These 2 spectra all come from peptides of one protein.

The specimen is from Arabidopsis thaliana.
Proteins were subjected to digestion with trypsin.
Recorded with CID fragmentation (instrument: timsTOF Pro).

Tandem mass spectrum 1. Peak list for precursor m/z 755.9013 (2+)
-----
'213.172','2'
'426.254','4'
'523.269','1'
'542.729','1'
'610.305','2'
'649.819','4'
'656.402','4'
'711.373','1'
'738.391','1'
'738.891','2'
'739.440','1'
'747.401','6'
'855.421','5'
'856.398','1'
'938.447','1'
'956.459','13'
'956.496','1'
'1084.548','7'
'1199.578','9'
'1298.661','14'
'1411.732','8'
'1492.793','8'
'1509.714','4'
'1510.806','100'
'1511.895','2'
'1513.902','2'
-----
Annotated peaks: y4 = 523.269, y5 = 610.305, y8 = 855.421, y9 = 956.459, y10 = 1084.548, y11 = 1199.578, y12 = 1298.661, y12++ = 649.819, y13 = 1411.732, b6 = 656.402, y9-H2O = 938.447, b7-H2O = 739.440, precursor-NH3++ = 747.401, precursor = 1510.806
Sequence: VLVDKTTGSSYNAR [99%]

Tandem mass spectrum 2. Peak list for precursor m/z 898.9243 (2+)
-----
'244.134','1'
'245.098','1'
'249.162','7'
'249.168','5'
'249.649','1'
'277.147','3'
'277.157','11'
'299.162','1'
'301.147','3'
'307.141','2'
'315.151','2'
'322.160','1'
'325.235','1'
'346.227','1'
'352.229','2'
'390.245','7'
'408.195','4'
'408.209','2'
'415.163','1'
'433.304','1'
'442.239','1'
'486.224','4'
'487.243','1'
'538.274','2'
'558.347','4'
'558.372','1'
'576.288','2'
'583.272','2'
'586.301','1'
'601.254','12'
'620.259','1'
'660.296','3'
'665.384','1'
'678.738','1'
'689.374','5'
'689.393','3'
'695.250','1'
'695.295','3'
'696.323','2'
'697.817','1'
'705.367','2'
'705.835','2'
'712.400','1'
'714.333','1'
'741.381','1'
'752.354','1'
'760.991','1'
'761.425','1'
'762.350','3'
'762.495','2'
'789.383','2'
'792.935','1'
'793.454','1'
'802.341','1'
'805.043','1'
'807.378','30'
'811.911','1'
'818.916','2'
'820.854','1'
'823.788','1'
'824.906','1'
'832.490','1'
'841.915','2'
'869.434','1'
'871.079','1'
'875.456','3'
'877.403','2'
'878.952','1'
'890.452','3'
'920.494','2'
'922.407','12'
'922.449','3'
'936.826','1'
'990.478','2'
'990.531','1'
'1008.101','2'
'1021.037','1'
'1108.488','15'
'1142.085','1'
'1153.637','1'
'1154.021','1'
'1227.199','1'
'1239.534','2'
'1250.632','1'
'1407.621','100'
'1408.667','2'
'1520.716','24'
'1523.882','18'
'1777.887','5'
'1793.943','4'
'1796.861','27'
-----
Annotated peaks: y2 = 307.141, y3 = 408.195, y7 = 807.378, y8 = 922.407, y9 = 1108.488, y10 = 1239.534, y10++ = 620.259, y12 = 1407.621, y13 = 1520.716, b2 = 277.157, b3 = 390.245, b6 = 689.374, b7 = 875.456, b8 = 990.478, y12-H2O++ = 695.295, y13-NH3++ = 752.354, a2 = 249.162, precursor = 1796.861, internal-PAMW = 486.224, internal-PAMWD = 601.254
Sequence: YLLPAMWDPQSSTC[+57.0215]K [99%]

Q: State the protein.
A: Protein EXORDIUM-like 2 (EXL2, Q9FE06).

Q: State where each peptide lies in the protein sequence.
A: VLVDKTTGSSYNAR (268-281), YLLPAMWDPQSSTCK (288-302).

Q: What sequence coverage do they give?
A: They cover 29 of 305 residues (10%).